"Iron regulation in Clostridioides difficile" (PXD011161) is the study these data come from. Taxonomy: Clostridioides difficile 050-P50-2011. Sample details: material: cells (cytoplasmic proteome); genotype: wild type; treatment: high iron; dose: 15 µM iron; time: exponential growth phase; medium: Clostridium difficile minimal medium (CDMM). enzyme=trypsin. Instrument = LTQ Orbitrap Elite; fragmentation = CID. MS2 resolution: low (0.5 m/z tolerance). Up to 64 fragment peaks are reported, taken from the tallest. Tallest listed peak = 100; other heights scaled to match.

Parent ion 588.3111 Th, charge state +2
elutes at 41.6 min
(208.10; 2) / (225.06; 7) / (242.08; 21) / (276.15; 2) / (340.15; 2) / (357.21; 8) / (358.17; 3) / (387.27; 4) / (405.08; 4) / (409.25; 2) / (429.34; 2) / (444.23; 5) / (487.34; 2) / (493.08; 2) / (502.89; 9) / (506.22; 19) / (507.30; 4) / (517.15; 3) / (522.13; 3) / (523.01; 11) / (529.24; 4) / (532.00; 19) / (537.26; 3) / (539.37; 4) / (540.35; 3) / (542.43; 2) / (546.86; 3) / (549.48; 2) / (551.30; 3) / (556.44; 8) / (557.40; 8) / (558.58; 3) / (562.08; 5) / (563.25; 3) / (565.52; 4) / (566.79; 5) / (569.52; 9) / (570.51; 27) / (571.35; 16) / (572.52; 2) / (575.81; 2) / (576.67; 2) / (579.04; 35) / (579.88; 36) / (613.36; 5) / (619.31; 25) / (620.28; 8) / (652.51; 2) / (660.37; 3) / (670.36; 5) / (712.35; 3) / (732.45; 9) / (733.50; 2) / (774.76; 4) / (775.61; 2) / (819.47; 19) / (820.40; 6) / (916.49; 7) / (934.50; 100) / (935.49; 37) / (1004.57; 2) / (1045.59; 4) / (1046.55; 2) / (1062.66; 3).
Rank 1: LQDSILTEEK - near certain
PTMs: none
Elemental formula: C50H86N12O20
Calculated monoisotopic mass: 1174.6081 Da
Explained intensity: 67%
Organism: Clostridioides difficile
Measured neutral mass: 1174.608 Da
Order not shown by the fragments: T7-E8, E9-K10
Peak assignments: y2+ 276.15, y4+ 506.22, y5+ 619.31, y6+ 732.45, y7+ 819.47, y8+ 934.50, y9+ 1062.66, y9++ 532.00, b2+ 242.08, b3+ 357.21, b4+ 444.23, b5+ 557.40, b6+ 670.36, y3-H2O+ 387.27, y8-H2O+ 916.49, y9-NH3+ 1045.59, y9-H2O++ 523.01, b2-NH3+ 225.06, b3-NH3+ 340.15, b5-H2O+ 539.37, prec-H2O++ 579.04, b3+ iso1 358.17, y4+ iso1 507.30, b5+ iso1 558.58, y5+ iso1 620.28, y6+ iso1 733.50, y7+ iso1 820.40, y8+ iso1 935.49, y9-NH3+ iso1 1046.55